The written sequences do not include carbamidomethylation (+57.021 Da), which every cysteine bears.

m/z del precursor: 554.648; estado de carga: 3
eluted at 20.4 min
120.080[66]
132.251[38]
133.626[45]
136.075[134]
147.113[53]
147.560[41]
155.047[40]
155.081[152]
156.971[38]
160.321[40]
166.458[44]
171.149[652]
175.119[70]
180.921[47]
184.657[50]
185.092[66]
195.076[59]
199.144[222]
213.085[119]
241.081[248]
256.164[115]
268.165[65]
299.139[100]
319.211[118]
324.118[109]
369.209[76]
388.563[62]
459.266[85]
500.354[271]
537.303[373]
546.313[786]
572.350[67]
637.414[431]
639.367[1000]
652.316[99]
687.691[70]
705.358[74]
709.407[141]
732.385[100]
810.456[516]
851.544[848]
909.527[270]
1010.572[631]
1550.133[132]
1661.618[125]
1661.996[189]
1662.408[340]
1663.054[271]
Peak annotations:
  171.149 a2
  175.119 y1
  199.144 b2
  256.164 b3
  268.165 PGI internal
  459.266 y4
  572.350 y5
  639.367 y12(2+)
  709.407 y6
  810.456 y7
  909.527 y8
  1010.572 y9
Best match: VVGEPGITVTHLAVNR [99%]
Calculated mass: 1660.9261 Da; Explained intensity: 40%; Organism: Homo sapiens; Residues the ladder does not order: P5-I7, A13-N15

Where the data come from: Sample origin: Homo sapiens. Sample conditions: run type: fraction series; strain: HEK293; material: cells; fraction: 19. The fragmentation method was HCD.